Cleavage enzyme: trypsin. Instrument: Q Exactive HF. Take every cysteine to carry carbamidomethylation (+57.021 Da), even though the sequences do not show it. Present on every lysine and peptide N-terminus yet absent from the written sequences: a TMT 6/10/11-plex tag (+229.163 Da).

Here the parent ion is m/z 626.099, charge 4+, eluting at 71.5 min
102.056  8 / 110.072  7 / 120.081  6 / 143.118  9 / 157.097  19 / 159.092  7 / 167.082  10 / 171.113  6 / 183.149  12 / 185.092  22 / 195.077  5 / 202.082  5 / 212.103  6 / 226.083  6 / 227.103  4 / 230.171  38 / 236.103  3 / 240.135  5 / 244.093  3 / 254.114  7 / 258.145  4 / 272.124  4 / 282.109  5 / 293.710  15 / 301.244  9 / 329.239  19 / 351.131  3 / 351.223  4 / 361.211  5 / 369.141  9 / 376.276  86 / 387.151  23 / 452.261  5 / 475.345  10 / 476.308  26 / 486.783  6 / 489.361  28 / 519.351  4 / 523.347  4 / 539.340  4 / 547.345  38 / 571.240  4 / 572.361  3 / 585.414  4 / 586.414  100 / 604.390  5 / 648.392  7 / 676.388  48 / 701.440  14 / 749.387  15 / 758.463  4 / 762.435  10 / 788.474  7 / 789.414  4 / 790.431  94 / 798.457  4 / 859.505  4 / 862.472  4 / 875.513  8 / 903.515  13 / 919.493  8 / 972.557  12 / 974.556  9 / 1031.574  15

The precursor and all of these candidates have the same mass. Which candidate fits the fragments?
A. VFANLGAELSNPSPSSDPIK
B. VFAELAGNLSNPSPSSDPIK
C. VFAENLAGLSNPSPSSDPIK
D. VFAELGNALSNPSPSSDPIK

The answer is C. Matched b and y ions by option: 14 for A, 15 for B, 18 for C and 15 for D.

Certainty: 99%
Assigned peaks: imm E at 102.056, imm F at 120.081, int GL-CO at 143.118, int PS-CO at 157.097, int PS-H2O at 167.082, int GL at 171.113, int PS at 185.092, int SN at 202.082, int NP at 212.103, int EN-H2O at 226.083, intact tag at 230.171, int GLS-H2O at 240.135, int EN at 244.093, int SPS-H2O at 254.114, int GLS at 258.145, int SPS at 272.124, y(3)++ at 293.710, a(1) at 301.244, b(1) at 329.239, y(4)++ at 351.223, y(1) at 376.276, int PSSD at 387.151, b(2) at 476.308, y(7)++ at 486.783, y(2) at 489.361, a(3) at 519.351, b(3) at 547.345, int PSPSSD at 571.240, y(3) at 586.414, a(4) at 648.392, b(4) at 676.388, y(4) at 701.440, a(5) at 762.435, y(5) at 788.474, b(5) at 790.431, y(6) at 875.513, b(6) at 903.515, y(7) at 972.557, b(7) at 974.556, b(8) at 1031.574